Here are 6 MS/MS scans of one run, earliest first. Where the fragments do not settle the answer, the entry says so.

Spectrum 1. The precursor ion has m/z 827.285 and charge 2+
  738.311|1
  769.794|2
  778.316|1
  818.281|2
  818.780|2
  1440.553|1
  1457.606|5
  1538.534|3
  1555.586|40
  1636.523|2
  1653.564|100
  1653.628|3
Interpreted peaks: none made
Best candidate: unidentified

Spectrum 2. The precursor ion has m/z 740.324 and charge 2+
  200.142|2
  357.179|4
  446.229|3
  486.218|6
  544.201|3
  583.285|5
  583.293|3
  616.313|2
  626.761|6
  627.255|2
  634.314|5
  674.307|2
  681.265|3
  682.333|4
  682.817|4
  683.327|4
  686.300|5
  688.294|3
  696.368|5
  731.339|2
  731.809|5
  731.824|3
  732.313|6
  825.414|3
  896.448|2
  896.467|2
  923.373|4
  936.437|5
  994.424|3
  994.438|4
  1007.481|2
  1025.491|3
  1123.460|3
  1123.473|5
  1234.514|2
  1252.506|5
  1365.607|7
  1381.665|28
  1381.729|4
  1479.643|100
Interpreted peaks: y4 = 544.201 | y5 = 681.265 | y7 = 923.373 | y8 = 994.424 | y9 = 1123.473 | y10 = 1252.506 | y10++ = 626.761 | y11 = 1365.607 | b3 = 357.179 | b4 = 486.218 | b6 = 686.300 | b8 = 936.437 | y4-H3PO4 = 446.229 | y5-H3PO4 = 583.285 | y6-H3PO4 = 696.368 | y7-H3PO4 = 825.414 | y8-H3PO4 = 896.448 | y9-H3PO4 = 1025.491 | y10-H2O = 1234.514 | y11-H3PO4++ = 634.314 | y11-H2O++ = 674.307 | a2 = 200.142 | prec-NH3++ = 731.809 | prec = 1479.643 | prec-NH3++ 13C = 732.313
Best candidate: NLEEAELHS(+79.97)TEK (60%); alternatively NLEEAELHST(+79.97)EK (40%)
The site of the modification is ambiguous.
Source protein: RecQ-like DNA helicase BLM (BLM, P54132)

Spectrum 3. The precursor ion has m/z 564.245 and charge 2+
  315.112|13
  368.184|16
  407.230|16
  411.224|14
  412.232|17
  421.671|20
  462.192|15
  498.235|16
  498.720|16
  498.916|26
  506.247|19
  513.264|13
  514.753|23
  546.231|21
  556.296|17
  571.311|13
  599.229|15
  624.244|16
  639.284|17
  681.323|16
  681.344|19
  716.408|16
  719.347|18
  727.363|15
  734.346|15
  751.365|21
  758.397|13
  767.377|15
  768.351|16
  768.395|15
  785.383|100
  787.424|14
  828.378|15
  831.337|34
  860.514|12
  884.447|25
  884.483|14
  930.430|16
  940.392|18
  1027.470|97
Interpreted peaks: y3 = 407.230 | y6 = 785.383 | y7 = 884.447 | y5-NH3 = 681.323 | y6-H2O = 767.377 | y6-NH3 = 768.351 | a2 = 315.112
Best candidate: Y(+79.97)VSQYYPK (90%)
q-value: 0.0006; Source protein: Heterochromatin protein 1-binding protein 3 (HP1BP3, Q5SSJ5)

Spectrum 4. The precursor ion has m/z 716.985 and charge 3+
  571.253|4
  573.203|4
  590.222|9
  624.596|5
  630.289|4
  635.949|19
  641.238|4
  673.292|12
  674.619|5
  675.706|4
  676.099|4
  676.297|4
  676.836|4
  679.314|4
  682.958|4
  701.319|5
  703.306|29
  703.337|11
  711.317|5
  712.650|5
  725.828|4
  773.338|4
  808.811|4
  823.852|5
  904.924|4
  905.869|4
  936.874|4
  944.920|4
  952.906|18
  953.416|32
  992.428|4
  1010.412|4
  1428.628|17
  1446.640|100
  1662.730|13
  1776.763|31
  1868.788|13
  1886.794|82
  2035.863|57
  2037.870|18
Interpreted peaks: y11 = 1446.640 | y13 = 1662.730 | y14 = 1776.763 | y15++ = 952.906 | y16 = 2035.863 | b6 = 703.306 | y11-H2O = 1428.628 | y15-H2O = 1886.794 | b5-NH3 = 571.253 | b15-NH3++ = 936.874 | prec-NH3+++ = 711.317 | y15++ 13C = 953.416
Best candidate: IMQNTDPHSQEY(+79.97)VEHLK (90%)

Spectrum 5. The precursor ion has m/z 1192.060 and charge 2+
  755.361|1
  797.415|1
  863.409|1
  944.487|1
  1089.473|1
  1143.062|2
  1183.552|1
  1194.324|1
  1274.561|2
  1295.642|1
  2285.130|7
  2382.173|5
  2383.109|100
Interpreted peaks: y10 = 1089.473 | y12 = 1274.561 | b8 = 797.415 | prec-H3PO4++ = 1143.062 | prec-NH3++ = 1183.552 | prec = 2383.109
Best candidate: LQQGAGLESPQGQPEPGAAS(+79.97)PQR (60%)

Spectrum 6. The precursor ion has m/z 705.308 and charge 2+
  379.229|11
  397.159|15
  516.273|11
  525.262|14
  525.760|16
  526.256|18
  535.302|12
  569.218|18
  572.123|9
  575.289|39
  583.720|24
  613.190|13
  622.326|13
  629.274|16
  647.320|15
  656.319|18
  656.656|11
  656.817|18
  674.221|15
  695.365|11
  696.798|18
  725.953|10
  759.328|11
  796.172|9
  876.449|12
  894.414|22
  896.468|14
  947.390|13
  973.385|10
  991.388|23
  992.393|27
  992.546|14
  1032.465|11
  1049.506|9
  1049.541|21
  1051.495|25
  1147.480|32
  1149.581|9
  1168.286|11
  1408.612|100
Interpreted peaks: y5 = 535.302 | y6 = 622.326 | y9 = 991.388 | y11 = 1147.480 | y9-H2O = 973.385 | y11-H3PO4 = 1049.506 | y11-H3PO4++ = 525.262 | b6-H3PO4 = 575.289 | prec-H3PO4++ = 656.319 | prec-NH3++ = 696.798 | y11-H3PO4++ 13C = 525.760 | prec-H3PO4++ 13C = 656.817 | y9 13C = 992.393
Best candidate: YVGVS(+79.97)SDSVGGFR (45%); alternatively YVGVSS(+79.97)DSVGGFR (40%)
The site of the modification is ambiguous.
Source protein: Clathrin interactor 1 (CLINT1, Q14677)

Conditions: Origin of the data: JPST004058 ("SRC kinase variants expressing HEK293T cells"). Source species: Homo sapiens. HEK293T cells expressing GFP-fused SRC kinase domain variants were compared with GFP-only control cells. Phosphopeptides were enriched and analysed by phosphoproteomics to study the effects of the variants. Experimental condition: strain: HEK293T; material: cell lysate; extract: TiO2 phosphopeptide enrichment. The protein sample was treated with trypsin for digestion.